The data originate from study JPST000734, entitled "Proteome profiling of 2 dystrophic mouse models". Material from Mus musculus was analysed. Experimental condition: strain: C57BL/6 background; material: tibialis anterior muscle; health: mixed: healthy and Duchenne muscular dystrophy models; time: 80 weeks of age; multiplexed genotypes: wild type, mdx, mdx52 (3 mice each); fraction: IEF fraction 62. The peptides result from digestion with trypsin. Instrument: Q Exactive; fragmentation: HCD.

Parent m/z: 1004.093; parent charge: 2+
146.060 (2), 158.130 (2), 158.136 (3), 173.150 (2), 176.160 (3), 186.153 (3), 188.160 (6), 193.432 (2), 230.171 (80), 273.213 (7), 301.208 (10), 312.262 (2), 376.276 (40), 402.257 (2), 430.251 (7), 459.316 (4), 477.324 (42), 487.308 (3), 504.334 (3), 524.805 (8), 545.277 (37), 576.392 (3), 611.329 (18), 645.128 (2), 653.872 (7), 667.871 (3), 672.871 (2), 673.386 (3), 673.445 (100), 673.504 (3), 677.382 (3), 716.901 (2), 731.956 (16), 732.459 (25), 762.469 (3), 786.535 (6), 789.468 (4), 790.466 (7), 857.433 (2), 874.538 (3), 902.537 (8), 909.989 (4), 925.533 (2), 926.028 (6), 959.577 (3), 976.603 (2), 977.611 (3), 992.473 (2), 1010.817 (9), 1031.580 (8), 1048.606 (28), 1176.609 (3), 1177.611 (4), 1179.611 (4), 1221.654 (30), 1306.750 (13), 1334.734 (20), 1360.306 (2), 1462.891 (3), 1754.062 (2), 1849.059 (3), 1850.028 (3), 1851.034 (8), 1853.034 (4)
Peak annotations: [(376.276, "y1+ +K[+229.1629]"), (477.324, "y2+ +T"), (576.392, "y3+ +V"), (673.445, "y4+ +P"), (786.535, "y5+ +I"), (976.603, "y6+ +W[+3.9949]"), (731.956, "y8++ +K[+229.1629]E"), (789.468, "y9++ +D"), (301.208, "b1+ +[+229.1629]-A"), (430.251, "b2+ +E"), (545.277, "b3+ +D"), (902.537, "b4+ +K[+229.1629]"), (1031.580, "b5+ +E"), (1221.654, "b6+ +W[+3.9949]"), (611.329, "b6++"), (1334.734, "b7+ +I"), (667.871, "b7++"), (459.316, "y2-H2O+"), (959.577, "y6-NH3+"), (273.213, "a1+"), (402.257, "a2+"), (874.538, "a4+"), (1306.750, "a7+"), (487.308, "int(K[+229.1629]E)"), (677.382, "int(K[+229.1629]EW[+3.9949])"), (790.466, "int(K[+229.1629]EW[+3.9949]I)"), (230.171, "tag ion"), (732.459, "y8++ isotope")]
Likeliest peptide: [+229.1629]-AEDK[+229.1629]EW[+3.9949]IPVTK[+229.1629]
Probability: 0.90
Lower-ranked matches: none in contention
Elemental formula: C83[13C]12H154N17[15N]3O26
Calculated monoisotopic mass: 2006.1657 Da
Matched intensity: 77%
Source protein: Small ribosomal subunit protein uS5 (Rps2, P25444)
Position in protein: 55-65